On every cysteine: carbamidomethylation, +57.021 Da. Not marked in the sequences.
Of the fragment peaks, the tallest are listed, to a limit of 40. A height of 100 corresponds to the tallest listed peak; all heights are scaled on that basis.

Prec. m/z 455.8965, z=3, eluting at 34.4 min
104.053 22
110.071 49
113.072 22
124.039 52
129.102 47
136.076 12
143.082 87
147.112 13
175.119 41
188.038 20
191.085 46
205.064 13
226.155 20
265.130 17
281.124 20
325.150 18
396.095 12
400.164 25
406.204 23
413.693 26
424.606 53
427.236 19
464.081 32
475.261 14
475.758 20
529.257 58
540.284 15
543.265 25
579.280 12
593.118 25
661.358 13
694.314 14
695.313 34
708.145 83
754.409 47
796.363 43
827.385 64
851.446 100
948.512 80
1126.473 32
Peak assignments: y1 (175.119); y4 (529.257); y4(2+) (265.130); y6 (754.409); y7 (851.446); y8 (948.512); y9(2+) (540.284); b4-H2O (400.164); Imm-M (104.053)
Plausible peptides:
1. QTGMPPPKPPCR | 99%
Backbone bonds with an ion: 6 of 11
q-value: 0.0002
Protein match: GH11706p (Dmel\CG14355, Q9VFM5)
Organism: Drosophila melanogaster
Observed mass: 1364.668 Da
Order not shown by the fragments: Q1-G3, P7-K8, P9-C11

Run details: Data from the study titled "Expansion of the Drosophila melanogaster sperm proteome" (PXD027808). Biological source: Drosophila melanogaster. Sample details: strain: w1118; material: sperm from seminal vesicles; time: 7 days old; medium: cornmeal medium. Proteins were cut into peptides with trypsin. These spectra were measured on Q Exactive.